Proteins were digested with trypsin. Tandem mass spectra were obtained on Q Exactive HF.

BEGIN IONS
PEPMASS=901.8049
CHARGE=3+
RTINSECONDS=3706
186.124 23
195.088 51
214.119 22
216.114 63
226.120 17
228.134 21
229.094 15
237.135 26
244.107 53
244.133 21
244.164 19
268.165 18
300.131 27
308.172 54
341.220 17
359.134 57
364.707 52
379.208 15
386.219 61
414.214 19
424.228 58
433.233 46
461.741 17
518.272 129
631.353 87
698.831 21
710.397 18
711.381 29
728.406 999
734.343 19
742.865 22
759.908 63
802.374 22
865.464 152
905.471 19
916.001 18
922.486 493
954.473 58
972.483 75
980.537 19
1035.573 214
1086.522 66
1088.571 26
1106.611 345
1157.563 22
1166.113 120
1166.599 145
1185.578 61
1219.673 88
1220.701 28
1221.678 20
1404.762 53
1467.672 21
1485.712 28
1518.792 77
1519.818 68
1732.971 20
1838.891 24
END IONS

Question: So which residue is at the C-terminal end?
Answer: R (arginine).

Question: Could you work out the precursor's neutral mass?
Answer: In daltons, 2702.393, from (m/z − 1.00728) × 3.

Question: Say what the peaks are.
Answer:
y6: 518.272
y7 +I: 631.353
y8 +P: 728.406
y8(2+): 364.707
y9 +H: 865.464
y9(2+): 433.233
y10 +G: 922.486
y10(2+): 461.741
y11 +I: 1035.573
y12 +A: 1106.611
y13 +I: 1219.673
y16 +GGA: 1404.762
y17 +N: 1518.792
y17(2+): 759.908
y20(2+) +VNV: 916.001
b3 +GLG: 228.134
b4 +W: 414.214
b9: 972.483
b10 +N: 1086.522
b11 +V: 1185.578
b15(2+): 742.865
y8-H2O: 710.397
y8-NH3: 711.381
y9-H2O(2+): 424.228
y10-NH3: 905.471
b9-H2O: 954.473
b14-NH3(2+): 698.831
b15-NH3: 1467.672
b15-NH3(2+): 734.343
a4: 386.219
int VN-CO: 186.124
int GH: 195.088
int VN: 214.119
int GW-CO: 216.114
int NGG: 229.094
int GW: 244.107
int PIG: 268.165
int NGGA: 300.131
int IGH: 308.172
int GWD: 359.134
int AIGH: 379.208

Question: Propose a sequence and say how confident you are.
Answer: GLGWDTDKVNVNGGAIAIGHPIGASGAR
Estimated confidence: very strong
Also possible: none found

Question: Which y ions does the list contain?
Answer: y6, y7, y8, y9, y10, y11, y12, y13, y16, y17 and y20.

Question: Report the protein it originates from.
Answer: Beta-ketothiolase (HYPDE_37618, N0BGD4, Hyphomicrobium denitrificans), residues 333 to 360.